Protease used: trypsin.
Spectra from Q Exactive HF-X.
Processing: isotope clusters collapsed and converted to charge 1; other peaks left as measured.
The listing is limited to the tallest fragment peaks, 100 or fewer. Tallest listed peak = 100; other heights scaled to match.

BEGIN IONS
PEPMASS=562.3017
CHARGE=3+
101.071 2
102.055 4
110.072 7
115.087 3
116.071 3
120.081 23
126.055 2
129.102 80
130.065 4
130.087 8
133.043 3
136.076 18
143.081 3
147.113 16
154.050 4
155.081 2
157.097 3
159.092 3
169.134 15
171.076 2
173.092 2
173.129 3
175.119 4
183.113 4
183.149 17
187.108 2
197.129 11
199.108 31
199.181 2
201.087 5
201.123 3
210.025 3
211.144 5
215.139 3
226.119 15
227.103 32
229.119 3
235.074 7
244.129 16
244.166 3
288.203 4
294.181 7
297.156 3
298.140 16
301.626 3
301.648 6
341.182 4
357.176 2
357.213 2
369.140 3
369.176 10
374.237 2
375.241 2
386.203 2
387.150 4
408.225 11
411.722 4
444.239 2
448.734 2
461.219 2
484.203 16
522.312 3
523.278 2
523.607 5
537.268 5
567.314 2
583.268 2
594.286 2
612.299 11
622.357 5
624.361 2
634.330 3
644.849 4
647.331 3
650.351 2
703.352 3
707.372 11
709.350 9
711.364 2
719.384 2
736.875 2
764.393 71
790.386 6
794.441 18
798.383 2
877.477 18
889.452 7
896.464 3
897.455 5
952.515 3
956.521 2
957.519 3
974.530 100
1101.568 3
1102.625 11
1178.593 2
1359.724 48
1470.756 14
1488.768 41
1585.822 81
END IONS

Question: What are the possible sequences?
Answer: {"VPEAADKPIGGLENFK": "99%"}

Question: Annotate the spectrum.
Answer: y1 at 147.11, y2 at 294.18, y3 at 408.23, y4 at 537.27, y5 at 650.35, y6 at 707.37, y7 at 764.39, y8 at 877.48, y9 at 974.53, y10 at 1102.63, y12^2 at 644.85, y13 at 1359.72, y14 at 1488.77, y15 at 1585.82, b2 at 197.13, b6 at 583.27, b7 at 711.36, y1-H2O at 129.10, y1-NH3 at 130.09, y9-H2O at 956.52, y14-H2O at 1470.76, a2 at 169.13, AA-CO internal at 115.09, AA internal at 143.08, EA-CO internal at 173.09, PI-CO internal at 183.15, PE-CO internal at 199.11, EA internal at 201.09, PI internal at 211.14, PE internal at 227.10, DK internal at 244.13, PEA internal at 298.14, DKP internal at 341.18, LEN internal at 357.18, PEAA internal at 369.18, AADK internal at 386.20, EAAD internal at 387.15, PEAAD internal at 484.20, PIGGLE internal at 567.31, PEAADK internal at 612.30, immonium E at 102.06, immonium F at 120.08, y9-H2O M+1 at 957.52